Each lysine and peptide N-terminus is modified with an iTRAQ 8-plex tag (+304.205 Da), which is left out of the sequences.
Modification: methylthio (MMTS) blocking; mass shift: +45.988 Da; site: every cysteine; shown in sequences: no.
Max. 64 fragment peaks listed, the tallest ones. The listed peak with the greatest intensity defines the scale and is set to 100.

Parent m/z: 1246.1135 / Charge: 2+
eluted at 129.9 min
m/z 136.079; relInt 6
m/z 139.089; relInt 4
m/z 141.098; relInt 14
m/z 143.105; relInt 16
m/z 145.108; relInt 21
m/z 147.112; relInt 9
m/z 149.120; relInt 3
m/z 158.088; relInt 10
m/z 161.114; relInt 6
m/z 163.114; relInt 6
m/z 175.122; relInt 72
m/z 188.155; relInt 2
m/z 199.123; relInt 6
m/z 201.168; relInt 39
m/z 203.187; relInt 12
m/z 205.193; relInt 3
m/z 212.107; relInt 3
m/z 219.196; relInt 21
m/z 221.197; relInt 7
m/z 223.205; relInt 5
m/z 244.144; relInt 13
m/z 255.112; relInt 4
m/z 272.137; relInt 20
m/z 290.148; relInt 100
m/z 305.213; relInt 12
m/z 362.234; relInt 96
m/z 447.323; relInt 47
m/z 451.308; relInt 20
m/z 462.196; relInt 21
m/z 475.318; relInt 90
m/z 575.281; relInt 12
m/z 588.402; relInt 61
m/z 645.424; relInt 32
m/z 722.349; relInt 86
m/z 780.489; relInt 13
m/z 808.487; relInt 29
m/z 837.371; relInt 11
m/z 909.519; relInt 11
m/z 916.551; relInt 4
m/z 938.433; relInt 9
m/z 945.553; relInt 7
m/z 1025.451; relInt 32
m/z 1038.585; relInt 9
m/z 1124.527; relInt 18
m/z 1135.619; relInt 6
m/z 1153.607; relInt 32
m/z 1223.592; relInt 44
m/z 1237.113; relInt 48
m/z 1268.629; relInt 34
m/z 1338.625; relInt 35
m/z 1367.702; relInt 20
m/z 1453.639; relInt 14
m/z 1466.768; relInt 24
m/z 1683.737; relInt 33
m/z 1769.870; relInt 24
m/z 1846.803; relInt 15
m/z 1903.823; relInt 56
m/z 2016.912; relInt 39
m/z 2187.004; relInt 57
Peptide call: GILGYTEDDVVSTDFIGDN(deam)R
Conf.: confident, 99%
Also possible: -
PTMs: deamidation on N19 | Intensity explained: 79% | Bond coverage: 17 of 19 | Residues whose order the peaks leave open: T6-E7, G17-D18
Fragment assignments: 136.079 (immonium Y), 175.122 (y1), 272.137 (y2-H2O), 290.148 (y2), 305.213 (cleaved tag), 362.234 (b1), 447.323 (a2), 462.196 (y4), 475.318 (b2), 575.281 (y5), 588.402 (b3), 645.424 (b4), 722.349 (y6), 780.489 (a5), 808.487 (b5), 837.371 (y7), 938.433 (y8), 1025.451 (y9), 1038.585 (b7), 1124.527 (y10), 1153.607 (b8), 1223.592 (y11), 1237.113 (parent-H2O++), 1268.629 (b9), 1338.625 (y12), 1367.702 (b10), 1453.639 (y13), 1466.768 (b11), 1683.737 (y15), 1769.870 (b14), 1846.803 (y16), 1903.823 (y17), 2016.912 (y18)

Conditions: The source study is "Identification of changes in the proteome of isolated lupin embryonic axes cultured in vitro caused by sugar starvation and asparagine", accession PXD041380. The study covers Lupinus albus and Lupinus mutabilis. The sample: material: embryonic axes; time: 96 h in vitro culture; medium: Heller medium. Enzyme: trypsin. Spectra were acquired on Q Exactive.